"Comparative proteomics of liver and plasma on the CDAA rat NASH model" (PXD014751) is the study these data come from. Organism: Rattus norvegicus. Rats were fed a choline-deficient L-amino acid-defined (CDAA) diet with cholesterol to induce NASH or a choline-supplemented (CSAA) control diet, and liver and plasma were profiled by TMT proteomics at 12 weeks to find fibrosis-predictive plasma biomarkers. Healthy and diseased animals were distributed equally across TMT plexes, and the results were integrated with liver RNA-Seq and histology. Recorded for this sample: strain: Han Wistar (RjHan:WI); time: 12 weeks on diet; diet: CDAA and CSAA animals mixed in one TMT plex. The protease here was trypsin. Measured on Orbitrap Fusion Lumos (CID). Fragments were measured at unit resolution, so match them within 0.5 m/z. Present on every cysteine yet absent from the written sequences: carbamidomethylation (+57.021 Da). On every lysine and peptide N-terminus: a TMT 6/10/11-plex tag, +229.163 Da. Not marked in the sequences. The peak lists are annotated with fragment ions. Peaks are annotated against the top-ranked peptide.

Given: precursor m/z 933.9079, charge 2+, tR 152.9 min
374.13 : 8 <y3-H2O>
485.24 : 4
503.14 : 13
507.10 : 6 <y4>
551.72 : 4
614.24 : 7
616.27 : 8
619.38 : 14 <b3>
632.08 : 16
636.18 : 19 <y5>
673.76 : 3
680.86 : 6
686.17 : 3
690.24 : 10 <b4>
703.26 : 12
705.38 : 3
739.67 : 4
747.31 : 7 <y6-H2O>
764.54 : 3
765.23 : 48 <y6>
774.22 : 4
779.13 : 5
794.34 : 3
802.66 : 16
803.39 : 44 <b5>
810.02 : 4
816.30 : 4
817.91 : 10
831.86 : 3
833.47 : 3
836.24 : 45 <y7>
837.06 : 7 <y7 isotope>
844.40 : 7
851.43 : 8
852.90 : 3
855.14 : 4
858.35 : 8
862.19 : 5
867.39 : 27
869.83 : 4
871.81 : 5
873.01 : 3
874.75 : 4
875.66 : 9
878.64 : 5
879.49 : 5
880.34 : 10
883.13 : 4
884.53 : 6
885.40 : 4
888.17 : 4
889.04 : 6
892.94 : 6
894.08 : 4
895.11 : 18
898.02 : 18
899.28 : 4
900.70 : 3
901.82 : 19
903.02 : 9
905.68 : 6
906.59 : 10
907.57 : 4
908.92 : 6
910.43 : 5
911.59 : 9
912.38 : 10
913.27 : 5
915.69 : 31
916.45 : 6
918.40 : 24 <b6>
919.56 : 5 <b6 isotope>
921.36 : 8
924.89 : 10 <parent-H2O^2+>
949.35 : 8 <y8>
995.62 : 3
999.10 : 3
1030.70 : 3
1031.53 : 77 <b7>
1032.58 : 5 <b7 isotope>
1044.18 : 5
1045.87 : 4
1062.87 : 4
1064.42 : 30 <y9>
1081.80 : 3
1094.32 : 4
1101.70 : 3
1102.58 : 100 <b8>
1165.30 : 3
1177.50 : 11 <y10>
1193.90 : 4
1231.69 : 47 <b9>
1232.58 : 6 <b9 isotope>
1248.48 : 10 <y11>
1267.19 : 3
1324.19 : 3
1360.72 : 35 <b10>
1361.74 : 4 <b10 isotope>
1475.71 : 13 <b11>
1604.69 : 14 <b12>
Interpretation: CTQALDLAEEDEED - very strong
Modifications: only the fixed ones
Chemical formula: C72[13C]4H120N17[15N]O34S
Error: -1.5 ppm
Matched intensity: 55%
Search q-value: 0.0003
Precursor neutral mass: 1865.801 Da
Cleavage: one end was not made by the enzyme
Residues the ladder does not order: C1-Q3, E13-D14